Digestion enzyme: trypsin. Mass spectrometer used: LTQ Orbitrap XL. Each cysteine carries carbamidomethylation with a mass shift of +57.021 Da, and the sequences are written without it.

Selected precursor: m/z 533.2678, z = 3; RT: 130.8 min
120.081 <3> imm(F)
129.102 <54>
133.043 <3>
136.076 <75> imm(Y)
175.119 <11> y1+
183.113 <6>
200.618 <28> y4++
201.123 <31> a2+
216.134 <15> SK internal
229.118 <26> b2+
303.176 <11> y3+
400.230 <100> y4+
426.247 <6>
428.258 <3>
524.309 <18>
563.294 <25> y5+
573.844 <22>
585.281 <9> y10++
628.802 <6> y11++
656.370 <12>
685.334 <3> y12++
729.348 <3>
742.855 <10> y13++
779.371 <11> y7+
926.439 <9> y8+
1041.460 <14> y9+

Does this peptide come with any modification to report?
Modifications to report: none.

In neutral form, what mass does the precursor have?
Using (m/z − 1.00728) × 3, the mass is 1596.782 Da.

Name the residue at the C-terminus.
Arginine, symbol R.

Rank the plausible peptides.
IDISKDFSEYPAGR - very high, 99%

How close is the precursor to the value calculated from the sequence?
Theoretical m/z 533.2667; mass error +2.0 ppm.